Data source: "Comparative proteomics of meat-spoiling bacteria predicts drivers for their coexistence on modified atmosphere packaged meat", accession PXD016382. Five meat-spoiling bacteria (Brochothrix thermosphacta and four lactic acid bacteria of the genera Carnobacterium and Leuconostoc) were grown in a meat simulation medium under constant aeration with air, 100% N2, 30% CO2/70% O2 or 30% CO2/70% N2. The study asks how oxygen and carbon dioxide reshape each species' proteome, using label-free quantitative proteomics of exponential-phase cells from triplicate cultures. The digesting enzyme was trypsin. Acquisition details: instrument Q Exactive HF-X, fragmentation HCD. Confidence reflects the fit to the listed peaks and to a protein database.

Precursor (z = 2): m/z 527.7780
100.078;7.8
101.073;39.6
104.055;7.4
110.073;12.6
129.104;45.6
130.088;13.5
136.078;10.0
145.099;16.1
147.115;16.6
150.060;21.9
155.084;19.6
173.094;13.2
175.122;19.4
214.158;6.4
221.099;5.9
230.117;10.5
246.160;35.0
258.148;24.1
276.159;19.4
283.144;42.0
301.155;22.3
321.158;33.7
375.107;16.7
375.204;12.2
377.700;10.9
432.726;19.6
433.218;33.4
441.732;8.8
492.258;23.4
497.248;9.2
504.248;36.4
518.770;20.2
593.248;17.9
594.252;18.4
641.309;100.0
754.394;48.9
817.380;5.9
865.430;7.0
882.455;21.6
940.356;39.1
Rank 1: ATQIHEEAR - 0.99
Modified residues: none
Calculated mass: 1053.5203 Da
Intensity explained: 68%
Bonds covered: 8 of 8
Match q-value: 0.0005
Protein: DEAD-box ATP-dependent RNA helicase CshB (cshB, A0A1D2K914)
Residues: 87-95
Precursor neutral mass: 1053.541 Da
Specificity: one end was not made by the enzyme
Residues the ladder does not order: none
Peaks accounted for:
- imm Q, 101.073
- imm H, 110.073
- a2, 145.099
- b2-H2O, 155.084
- b2, 173.094
- y1, 175.122
- TQ internal, 230.117
- y2, 246.160
- b3-H2O, 283.144
- b3, 301.155
- y5²⁺, 321.158
- y3, 375.204
- y6²⁺, 377.700
- y7-H2O²⁺, 432.726
- y7-NH3²⁺, 433.218
- y7²⁺, 441.732
- y8²⁺, 492.258
- y4, 504.248
- precursor-H2O²⁺, 518.770
- y5, 641.309
- y6, 754.394
- y7-NH3, 865.430
- y7, 882.455